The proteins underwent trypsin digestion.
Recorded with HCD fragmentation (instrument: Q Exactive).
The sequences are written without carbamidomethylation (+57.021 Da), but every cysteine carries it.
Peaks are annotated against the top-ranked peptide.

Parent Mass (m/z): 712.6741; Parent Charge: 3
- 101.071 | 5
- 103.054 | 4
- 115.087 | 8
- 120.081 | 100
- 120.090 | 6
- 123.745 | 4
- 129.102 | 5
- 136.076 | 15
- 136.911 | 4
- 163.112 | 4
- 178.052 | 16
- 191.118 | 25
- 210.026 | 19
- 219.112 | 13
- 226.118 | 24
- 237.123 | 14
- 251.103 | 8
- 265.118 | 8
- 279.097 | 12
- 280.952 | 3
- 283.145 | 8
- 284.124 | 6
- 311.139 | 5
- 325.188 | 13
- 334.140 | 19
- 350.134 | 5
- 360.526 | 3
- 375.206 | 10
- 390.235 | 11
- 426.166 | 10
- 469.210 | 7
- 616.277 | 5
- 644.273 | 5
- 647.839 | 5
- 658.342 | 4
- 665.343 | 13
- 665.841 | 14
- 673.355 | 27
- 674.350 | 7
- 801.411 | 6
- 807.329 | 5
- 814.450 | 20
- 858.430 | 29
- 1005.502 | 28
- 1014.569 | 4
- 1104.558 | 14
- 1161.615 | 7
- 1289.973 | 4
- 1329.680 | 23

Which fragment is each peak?
390.24 -> y3 +KDK | 673.36 -> y6 +PAD | 801.41 -> y8 +GA | 858.43 -> y9 +G | 1005.50 -> y10 +F | 1104.56 -> y11 +V | 1329.68 -> y13 +PQ | 665.34 -> y13 2+ | 219.11 -> b2 +FA | 334.14 -> b3 +D | 644.27 -> b5 +YF | 807.33 -> b6 +Y | 129.10 -> y1-H2O | 191.12 -> a2 | 616.28 -> a5 | 226.12 -> internal PQ | 251.10 -> internal DY-CO | 279.10 -> internal DY | 283.15 -> internal YF-CO | 284.12 -> internal PAD | 311.14 -> internal YF | 325.19 -> internal PQV | 350.13 -> internal ADY | 426.17 -> internal DYF | 101.07 -> immonium Q | 120.08 -> immonium F | 136.08 -> immonium Y | 665.84 -> y13 2+ M+1

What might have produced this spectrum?
FADYFYPQVFGGAPADKDK
ID confidence: 0.99

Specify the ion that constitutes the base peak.
That's immonium F at m/z 120.081, in other words the immonium ion of phenylalanine.

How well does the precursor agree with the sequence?
From the calculated m/z, 712.6739, an error of +0.2 ppm follows.

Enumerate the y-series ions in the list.
y3, y6, y8, y9, y10, y11 and y13.

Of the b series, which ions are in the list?
b2, b3, b5 and b6.